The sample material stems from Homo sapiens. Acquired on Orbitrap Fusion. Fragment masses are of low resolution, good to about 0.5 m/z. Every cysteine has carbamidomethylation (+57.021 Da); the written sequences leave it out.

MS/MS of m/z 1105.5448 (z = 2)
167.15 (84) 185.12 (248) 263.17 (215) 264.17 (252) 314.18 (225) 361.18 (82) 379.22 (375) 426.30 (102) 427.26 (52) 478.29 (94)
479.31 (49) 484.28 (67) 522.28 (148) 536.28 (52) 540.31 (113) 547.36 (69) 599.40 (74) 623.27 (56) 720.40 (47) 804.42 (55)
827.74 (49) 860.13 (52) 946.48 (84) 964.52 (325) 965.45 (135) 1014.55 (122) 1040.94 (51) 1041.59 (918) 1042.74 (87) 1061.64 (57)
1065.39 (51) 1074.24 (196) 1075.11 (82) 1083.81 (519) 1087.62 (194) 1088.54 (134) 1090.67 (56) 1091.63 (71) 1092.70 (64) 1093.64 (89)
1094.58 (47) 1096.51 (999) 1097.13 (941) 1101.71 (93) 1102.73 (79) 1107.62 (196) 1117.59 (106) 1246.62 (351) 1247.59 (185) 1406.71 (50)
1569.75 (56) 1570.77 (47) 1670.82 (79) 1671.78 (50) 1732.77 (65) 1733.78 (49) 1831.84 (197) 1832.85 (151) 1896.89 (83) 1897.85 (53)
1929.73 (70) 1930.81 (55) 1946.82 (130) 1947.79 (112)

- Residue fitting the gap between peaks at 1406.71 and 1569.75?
  The two peaks differ by 163.04; this matches tyrosine (Y), residue mass 163.06.

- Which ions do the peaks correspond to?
  y1 185.12 | y2 314.18 | y4 540.31 | y6 804.42 | y9 1117.59 | y10 1246.62 | y15 1732.77 | y16 1831.84 | y17 1946.82 | b2 264.17 | b3 379.22 | b4 478.29 | b9 964.52 | b10 1093.64 | b13 1406.71 | b14 1569.75 | b15 1670.82 | b17 1896.89 | y1-H2O 167.15 | y4-H2O 522.28 | y5-H2O 623.27 | b3-H2O 361.18 | b5-H2O 547.36 | b9-H2O 946.48 | parent-H2O^2+ 1096.51 | b9 isotope 965.45 | b10 isotope 1094.58 | y10 isotope 1247.59 | b14 isotope 1570.77 | b15 isotope 1671.78 | y15 isotope 1733.78 | y16 isotope 1832.85 | b17 isotope 1897.85 | y17 isotope 1947.79

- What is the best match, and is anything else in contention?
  {"R(+10)PDVSVQGDEVTLYTPEER(+10)": "99%"}

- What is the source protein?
  Exosome complex component RRP45 (EXOSC9, Q06265), residues 162 to 180.

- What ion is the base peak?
  m/z 1096.51 represents parent-H2O^2+, namely the whole peptide after loss of water.

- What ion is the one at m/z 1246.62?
  The peak at m/z 1246.62 belongs to y10, i.e. the last 10 residues (EVTLYTPEER), charge 1+.

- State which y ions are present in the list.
  y1, y2, y4, y6, y9, y10, y15, y16 and y17.